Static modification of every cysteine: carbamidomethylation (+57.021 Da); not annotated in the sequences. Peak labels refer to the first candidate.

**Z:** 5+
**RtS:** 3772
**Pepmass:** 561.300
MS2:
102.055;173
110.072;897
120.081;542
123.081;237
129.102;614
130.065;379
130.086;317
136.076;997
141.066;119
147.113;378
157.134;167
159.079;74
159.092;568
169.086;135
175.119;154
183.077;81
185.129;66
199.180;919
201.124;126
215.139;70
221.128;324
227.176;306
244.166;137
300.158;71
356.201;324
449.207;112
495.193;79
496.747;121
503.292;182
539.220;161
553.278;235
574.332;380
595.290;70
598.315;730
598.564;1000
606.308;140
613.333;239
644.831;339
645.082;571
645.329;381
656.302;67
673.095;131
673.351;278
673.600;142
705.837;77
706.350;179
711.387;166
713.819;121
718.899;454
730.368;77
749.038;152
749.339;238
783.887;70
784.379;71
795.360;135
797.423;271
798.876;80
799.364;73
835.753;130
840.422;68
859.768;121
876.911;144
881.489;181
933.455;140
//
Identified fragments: 110.072 is Imm-H | 129.102 is y1-H2O | 130.086 is y1-NH3 | 136.076 is Imm-Y | 147.113 is y1 | 159.092 is Imm-W | 199.180 is a2 | 227.176 is b2 | 356.201 is y6++ | 503.292 is y4 | 574.332 is y5 | 711.387 is y6 | 797.423 is y21+++ | 835.753 is y22+++ | 881.489 is y8
Candidate peptides: {"ILADPVRPLCCHYGAVVGLHALGWK": 0.90}
Cleavages seen: 8 of 24
Organism: Homo sapiens
Precursor neutral mass: 2801.464 Da

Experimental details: Source species: Homo sapiens. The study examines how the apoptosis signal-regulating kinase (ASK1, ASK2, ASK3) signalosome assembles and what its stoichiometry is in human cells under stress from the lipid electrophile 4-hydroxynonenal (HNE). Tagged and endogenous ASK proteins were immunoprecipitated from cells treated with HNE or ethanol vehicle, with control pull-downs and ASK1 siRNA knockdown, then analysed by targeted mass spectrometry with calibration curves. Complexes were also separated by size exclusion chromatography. Recorded for this sample: tag: FLAG. The digesting enzyme was trypsin. Peptides were fragmented with HCD.